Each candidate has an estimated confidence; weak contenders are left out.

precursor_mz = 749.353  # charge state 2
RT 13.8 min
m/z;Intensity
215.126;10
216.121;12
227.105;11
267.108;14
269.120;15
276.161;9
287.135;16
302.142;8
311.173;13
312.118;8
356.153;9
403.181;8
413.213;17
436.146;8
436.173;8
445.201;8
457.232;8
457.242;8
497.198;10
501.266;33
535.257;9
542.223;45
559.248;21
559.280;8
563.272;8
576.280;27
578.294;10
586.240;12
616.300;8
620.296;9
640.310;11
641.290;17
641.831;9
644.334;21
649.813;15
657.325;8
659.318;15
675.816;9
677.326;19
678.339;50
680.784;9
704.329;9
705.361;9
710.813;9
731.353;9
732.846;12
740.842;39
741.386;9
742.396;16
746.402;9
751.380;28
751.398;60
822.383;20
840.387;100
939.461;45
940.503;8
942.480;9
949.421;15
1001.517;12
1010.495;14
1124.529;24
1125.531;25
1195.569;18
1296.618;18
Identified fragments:
413.213	y3
576.280	y4
677.326	y5
840.387	y6
939.461	y7
1010.495	y8
1124.529	y9
1195.569	y10
1296.618	y11
559.248	b6
659.318	y5-H2O
822.383	y6-H2O
356.153	b4-H2O
542.223	b6-NH3
640.310	b7-H2O
641.290	b7-NH3
740.842	p-NH3²⁺
267.108	internal-HE
287.135	internal-TAN
1125.531	y9 iso1
ID: NSTANAVYTYHEK
Match probability: 99%
Close rivals: none found
Elemental formula: C65H96N18O23 | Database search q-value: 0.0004 | Measured neutral mass: 1496.691 Da | Residues whose order the peaks leave open: N1-S2, H11-K13

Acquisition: The sample originates from Adineta vaga. Sample conditions: material: whole animal soluble protein extract. The digest was prepared with trypsin. The mass spectrometer used for acquisition was timsTOF Pro.